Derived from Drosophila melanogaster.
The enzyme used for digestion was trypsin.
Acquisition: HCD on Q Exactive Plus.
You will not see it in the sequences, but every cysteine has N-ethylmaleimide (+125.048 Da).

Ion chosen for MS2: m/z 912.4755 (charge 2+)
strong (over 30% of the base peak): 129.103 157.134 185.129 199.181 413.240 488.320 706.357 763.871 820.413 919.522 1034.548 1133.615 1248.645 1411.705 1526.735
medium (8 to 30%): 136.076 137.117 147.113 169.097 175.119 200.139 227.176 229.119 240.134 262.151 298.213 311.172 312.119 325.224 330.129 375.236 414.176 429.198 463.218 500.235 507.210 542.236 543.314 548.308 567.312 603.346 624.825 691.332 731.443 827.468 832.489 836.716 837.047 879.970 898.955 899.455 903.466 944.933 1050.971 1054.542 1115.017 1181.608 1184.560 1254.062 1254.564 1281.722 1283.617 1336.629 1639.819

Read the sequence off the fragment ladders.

The precursor m/z of 912.4755 at charge 2+ translates to a neutral mass of 1822.936 Da.

Beginning at water plus a proton (19.018), read the y ions from the C-terminus:
y1 175.119: +156.101 = R
y2 262.151: +87.032 = S
y3 375.236: +113.085 = L/I
y4 488.320: +113.084 = L/I
y5 603.346: +115.026 = D
y6 731.443: +128.097 = K
y7 832.489: +101.046 = T
y8 919.522: +87.033 = S
y9 1034.548: +115.026 = D
y10 1133.615: +99.067 = V
y11 1248.645: +115.030 = D
y12 1411.705: +163.060 = Y
y13 1526.735: +115.030 = D
y14 1639.819: +113.084 = L/I
Between the last y ion and the whole peptide (MH+): 184.12 = a gap consistent with A + L/I

b series, read from the N-terminus, starting from a proton (1.007):
b2 185.129: +184.122 = a gap consistent with A + L/I
b3 298.213: +113.084 = L/I
b4 413.240: +115.027 = D
b6 691.332: +278.092 = a gap consistent with D + Y, or F + M, or M + M(+15.99)
b ion 1336.629: +645.297 = unidentified residues

What the steps support is <184.122>LDYDVDSTKDLLSR; they leave the rest open. Leu and Ile weigh the same, so both are written L.

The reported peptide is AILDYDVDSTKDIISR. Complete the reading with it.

AI weighs 184.121, for the gap of 184.122.
Calculated mass 1822.931 Da; observed 1822.936 Da.

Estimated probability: 99%
Peak labels: immonium Y 136.076, a2 157.134, y1 175.119, b2 185.129, internal IL-CO 199.181, internal IL 227.176, internal LD 229.119, y2 262.151, b3 298.213, internal DVD 330.129, y3 375.236, b4 413.240, y4 488.320, internal LDYD 507.210, y10++ 567.312, y5 603.346, y11++ 624.825, b6 691.332, y12++ 706.357, y6 731.443, y13++ 763.871, y14++ 820.413, y7 832.489, precursor-H2O++ 903.466, y8 919.522, y9 1034.548, y10 1133.615, y11 1248.645, b12 1336.629, y12 1411.705, y13 1526.735, y14 1639.819